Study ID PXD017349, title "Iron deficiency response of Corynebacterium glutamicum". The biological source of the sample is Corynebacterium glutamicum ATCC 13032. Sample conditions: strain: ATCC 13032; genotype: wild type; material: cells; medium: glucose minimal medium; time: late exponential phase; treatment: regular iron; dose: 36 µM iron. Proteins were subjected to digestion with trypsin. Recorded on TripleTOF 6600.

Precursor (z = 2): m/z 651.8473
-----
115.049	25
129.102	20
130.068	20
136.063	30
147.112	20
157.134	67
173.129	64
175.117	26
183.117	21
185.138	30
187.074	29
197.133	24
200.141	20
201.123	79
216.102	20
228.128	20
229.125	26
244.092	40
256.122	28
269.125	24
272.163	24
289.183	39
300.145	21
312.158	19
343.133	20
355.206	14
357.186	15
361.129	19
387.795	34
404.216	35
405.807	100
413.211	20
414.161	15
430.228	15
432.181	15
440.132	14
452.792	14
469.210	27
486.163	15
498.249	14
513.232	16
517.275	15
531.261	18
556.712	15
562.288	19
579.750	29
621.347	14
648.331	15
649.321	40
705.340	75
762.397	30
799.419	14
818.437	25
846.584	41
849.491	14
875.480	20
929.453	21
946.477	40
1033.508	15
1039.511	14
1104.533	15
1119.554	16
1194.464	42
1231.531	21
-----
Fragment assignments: 129.102 y1-H2O | 147.112 y1 | 157.134 a2 | 201.123 y2-NH3 | 244.092 internal GGE | 272.163 y3-NH3 | 289.183 y3 | 404.216 y4 | 562.288 y6 | 649.321 y7 | 762.397 y8 | 875.480 y9
Assignment: ALGGEIISGTDAAK
Certainty: near certain
Molecular formula: C55H95N15O21; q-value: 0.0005